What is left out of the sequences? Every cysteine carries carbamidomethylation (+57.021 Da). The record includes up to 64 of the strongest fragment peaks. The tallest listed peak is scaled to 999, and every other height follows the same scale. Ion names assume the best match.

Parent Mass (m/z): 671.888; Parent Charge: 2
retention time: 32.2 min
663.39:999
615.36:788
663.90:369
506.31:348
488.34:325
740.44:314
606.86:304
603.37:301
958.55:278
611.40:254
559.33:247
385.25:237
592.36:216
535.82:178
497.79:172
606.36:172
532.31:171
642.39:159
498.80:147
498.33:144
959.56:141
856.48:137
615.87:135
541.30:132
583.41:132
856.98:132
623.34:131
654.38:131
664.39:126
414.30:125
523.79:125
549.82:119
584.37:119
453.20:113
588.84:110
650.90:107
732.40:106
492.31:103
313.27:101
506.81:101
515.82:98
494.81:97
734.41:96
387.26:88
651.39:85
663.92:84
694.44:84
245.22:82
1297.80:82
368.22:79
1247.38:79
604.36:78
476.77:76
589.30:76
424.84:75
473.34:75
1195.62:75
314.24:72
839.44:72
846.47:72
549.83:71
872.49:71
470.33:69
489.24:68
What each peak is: 245.22 is y2+, 368.22 is b3-NH3+, 385.25 is b3+, 488.34 is y4+, 489.24 is y4+ 13C, 498.33 is b4+, 506.31 is b8++, 549.82 is b9++, 583.41 is a5+, 603.37 is y5+, 604.36 is y5+ 13C, 606.36 is b10++, 611.40 is b5+, 732.40 is y6+, 740.44 is b6+, 958.55 is y8+, 959.56 is y8+ 13C
Sequence: RLDLLEDRSLL
Certainty: near certain, 99%
Formula: C58H103N17O19 | Theoretical neutral mass: 1341.7616 Da | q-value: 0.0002 | From protein: Neutral alpha-glucosidase AB (GANAB, Q14697) | Residues: 157-167 | Residues whose order the peaks leave open: R1-D3

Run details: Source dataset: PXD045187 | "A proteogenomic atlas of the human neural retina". Source organism: Homo sapiens. Sample details: material: neural retina; clinical group: healthy (no visual impairment). Protease used: chymotrypsin. Note that the instrument was timsTOF Pro 2. Expect fragment mass errors of up to 0.5 m/z.